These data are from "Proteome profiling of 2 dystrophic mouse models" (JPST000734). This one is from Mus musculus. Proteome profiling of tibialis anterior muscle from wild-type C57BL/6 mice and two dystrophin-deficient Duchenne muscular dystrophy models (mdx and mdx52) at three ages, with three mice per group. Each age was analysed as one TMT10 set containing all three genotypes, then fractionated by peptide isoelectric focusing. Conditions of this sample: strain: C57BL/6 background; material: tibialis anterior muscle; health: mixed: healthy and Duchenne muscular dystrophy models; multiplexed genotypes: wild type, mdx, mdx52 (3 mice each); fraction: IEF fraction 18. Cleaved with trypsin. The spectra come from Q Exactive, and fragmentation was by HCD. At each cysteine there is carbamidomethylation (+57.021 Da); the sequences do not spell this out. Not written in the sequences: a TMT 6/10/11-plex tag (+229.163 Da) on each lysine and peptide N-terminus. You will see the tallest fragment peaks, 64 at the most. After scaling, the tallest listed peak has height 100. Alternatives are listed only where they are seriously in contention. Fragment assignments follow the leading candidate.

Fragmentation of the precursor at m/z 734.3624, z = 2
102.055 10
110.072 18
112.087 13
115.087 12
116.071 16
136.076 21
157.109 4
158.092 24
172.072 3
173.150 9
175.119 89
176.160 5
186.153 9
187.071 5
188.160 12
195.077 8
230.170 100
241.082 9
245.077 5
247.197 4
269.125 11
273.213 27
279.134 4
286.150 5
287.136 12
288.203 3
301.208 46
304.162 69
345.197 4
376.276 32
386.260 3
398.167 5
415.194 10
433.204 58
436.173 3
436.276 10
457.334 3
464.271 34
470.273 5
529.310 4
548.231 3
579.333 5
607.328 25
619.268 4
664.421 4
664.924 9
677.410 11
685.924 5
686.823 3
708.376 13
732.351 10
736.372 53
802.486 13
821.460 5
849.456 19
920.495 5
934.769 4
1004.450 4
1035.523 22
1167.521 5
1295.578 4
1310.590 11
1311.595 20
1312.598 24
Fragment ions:
175.119 → y1
304.162 → y2
433.204 → y3
548.231 → y4
619.268 → y5
732.351 → y6
1004.450 → y8
1167.521 → y9
301.208 → b1
464.271 → b2
607.328 → b3
736.372 → b4
849.456 → b5
920.495 → b6
1035.523 → b7
157.109 → y1-H2O
158.092 → y1-NH3
286.150 → y2-H2O
287.136 → y2-NH3
415.194 → y3-H2O
273.213 → a1
436.276 → a2
579.333 → a3
708.376 → a4
821.460 → a5
187.071 → int AD
245.077 → int DE
436.173 → int YE(+14.02)E
102.055 → imm(E)
112.087 → imm(R-NH3)
136.076 → imm(Y)
230.170 → intact tag
Best candidate: AYE(+14.02)EIADEER
Assignment confidence: probable
Modifications: methylation on E3 | Molecular formula: C60[13C]4H99N14[15N]O24 | Theoretical neutral mass: 1466.7092 Da | Share of listed intensity explained: 71% | Protein's organism: Mus musculus | Observed mass: 1466.710 Da | Order not fixed by the main ion series: none